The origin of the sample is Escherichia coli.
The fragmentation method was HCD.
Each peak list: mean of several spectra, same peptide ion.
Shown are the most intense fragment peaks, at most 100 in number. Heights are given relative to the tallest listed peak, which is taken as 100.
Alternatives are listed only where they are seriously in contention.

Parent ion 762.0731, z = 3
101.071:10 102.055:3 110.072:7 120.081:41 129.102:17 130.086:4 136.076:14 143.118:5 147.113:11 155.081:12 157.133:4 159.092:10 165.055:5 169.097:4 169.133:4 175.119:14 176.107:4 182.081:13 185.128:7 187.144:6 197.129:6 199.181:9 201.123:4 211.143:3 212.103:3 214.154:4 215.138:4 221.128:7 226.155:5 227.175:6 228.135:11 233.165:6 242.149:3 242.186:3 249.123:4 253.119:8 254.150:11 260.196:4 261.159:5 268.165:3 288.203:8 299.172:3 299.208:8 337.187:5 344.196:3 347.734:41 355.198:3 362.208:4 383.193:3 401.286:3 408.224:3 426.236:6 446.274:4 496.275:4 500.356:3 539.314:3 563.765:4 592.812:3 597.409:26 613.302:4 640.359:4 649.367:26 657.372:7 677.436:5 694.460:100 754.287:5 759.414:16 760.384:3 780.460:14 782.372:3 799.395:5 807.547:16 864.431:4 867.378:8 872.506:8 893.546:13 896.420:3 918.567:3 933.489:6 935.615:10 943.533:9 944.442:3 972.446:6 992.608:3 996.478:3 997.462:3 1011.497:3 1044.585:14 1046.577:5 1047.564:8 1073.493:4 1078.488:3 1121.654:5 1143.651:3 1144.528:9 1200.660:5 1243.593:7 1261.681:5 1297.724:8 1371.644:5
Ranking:
* FTSY[Acetyl]IGM[Oxidation]GYTAVQLPPVILR | 99%
Mods: acetylation on Y4 and oxidation on M7; Elemental formula: C107H166N24O29S; Monoisotopic mass: 2283.1973 Da; Matched intensity: 37%; Source protein: Glycine dehydrogenase (decarboxylating) (gcvP, P33195); Protein positions: 81-100; Order not fixed by the main ion series: F1-T2, S3-Q13
Fragment assignments: y1 175.119, y2 288.203, y3 401.286, y4 500.356, y5 597.409, y5^2 299.208, y6 694.460, y6^2 347.734, y7 807.547, b2 249.123, y6-NH3 677.436, a2 221.128, internal AVQ 299.172, Q immonium 101.071, F immonium 120.081, Y immonium 136.076